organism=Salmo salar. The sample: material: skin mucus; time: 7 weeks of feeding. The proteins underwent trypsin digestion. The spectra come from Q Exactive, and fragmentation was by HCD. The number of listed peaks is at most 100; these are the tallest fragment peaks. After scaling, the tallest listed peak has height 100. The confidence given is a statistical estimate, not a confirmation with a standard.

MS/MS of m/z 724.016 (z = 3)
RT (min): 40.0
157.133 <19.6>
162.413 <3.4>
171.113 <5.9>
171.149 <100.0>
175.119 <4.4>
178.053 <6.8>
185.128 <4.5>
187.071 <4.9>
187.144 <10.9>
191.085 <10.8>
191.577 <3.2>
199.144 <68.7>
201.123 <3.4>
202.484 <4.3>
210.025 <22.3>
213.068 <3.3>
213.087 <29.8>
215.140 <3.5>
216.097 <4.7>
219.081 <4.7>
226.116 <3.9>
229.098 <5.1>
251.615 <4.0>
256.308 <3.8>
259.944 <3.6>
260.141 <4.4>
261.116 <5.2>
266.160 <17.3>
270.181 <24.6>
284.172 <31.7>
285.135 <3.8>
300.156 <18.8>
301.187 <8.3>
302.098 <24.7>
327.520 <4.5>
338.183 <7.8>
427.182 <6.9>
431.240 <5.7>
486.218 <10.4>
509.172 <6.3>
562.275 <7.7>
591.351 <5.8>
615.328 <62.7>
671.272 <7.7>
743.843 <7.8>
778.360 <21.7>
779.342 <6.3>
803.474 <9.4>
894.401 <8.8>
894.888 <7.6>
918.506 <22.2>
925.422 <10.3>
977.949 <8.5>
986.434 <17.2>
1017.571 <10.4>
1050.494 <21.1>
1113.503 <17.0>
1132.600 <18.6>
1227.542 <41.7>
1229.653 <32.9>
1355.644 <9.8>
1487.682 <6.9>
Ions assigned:
mz,ion
157.133,internal AL-CO
171.113,internal VA
171.149,a2+
185.128,internal AL
187.071,internal DA
199.144,b2+
260.141,internal MK
266.160,y2-H2O+
270.181,b3+
284.172,y2+
285.135,internal FH
300.156,internal ALD
302.098,internal DAD
431.240,y3+
562.275,y4+
743.843,y12++
778.360,y6+
925.422,y7+
1113.503,y9+
1227.542,y10+
1355.644,y11+
Peptide call: VVALDADMKNSTFSEMFHK (prob. 99%)
Modifications: none
Elemental formula: C95H148N24O30S2
Calculated mass: 2169.0235 Da
Matched intensity: 51%
Observed mass: 2169.026 Da